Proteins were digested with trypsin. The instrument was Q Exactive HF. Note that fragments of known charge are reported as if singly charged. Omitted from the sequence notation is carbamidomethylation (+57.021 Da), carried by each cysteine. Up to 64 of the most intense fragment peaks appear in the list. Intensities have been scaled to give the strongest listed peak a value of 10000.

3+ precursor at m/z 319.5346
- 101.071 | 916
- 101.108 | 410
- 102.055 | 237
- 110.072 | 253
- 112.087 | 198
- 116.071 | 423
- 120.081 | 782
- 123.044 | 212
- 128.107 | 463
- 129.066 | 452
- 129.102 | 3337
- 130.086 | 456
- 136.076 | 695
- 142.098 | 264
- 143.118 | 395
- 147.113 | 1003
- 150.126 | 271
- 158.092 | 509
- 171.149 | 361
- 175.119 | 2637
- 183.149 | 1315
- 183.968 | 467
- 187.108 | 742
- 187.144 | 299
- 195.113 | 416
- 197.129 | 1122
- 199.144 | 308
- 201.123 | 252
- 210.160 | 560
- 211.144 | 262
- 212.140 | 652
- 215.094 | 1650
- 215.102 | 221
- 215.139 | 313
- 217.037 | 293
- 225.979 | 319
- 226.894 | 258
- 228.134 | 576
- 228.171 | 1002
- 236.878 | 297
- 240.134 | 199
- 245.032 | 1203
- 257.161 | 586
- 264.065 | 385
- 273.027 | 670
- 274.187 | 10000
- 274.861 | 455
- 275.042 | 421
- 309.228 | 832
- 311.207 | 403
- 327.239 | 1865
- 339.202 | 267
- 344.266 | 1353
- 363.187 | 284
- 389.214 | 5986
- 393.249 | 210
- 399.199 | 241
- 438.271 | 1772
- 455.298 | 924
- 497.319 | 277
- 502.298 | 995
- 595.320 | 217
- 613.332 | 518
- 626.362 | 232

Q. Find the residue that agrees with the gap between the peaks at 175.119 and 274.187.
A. Subtraction gives 99.068, which matches the residue mass of valine (V) (99.068).

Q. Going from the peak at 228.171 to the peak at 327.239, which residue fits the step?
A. Between the peaks lies a gap of 99.068, matching valine (V), for which the residue mass is 99.068.

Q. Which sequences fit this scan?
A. KVVQLDVR
Probability correct: 99%

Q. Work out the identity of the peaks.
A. 274.19: y2 | 389.21: y3 | 175.12: y1 | 327.24: b3 | 438.27: b4-17 | 228.17: b2 | 502.30: y4 | 455.30: b4 | 101.07: Imm-Q | 309.23: b3-18 | 187.11: internal DV-28 | 257.16: y2-17 | 228.13: internal VQ | 210.16: b2-18 | 613.33: y5-17 | 158.09: y1-17 | 195.11: y3^2 | 101.11: a1 | 171.15: internal VV-28 | 199.14: internal VV | 211.14: b2-17 | 215.10: internal DV | 112.09: Imm-R-17

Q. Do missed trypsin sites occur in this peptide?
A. Uncut after K1; total 1.